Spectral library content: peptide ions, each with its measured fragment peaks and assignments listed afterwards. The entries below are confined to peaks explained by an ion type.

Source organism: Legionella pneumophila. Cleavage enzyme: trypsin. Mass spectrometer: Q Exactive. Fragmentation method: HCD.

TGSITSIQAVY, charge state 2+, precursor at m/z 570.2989
101.0714 8 immonium Q
131.0818 6 a_2
136.0759 46 immonium Y
159.0766 22 b_2
182.0814 100 y_1
228.0979 9 b_3-H2O
246.1084 7 b_3
281.1495 14 y_2
299.1713 7 int(QAV)
313.1870 6 int(IQA)
329.1820 5 int(SIQ)
341.1821 9 b_4-H2O
359.1926 5 b_4
400.2188 7 int(SIQA)
430.2291 6 int(TSIQ)
442.2299 6 b_5-H2O
529.2620 13 b_6-H2O
547.2720 6 b_6
642.3463 11 b_7-H2O
660.3561 7 b_7
770.4055 8 b_8-H2O
788.4150 9 b_8
841.4421 15 b_9-H2O
859.4523 11 b_9
Match probability: 90%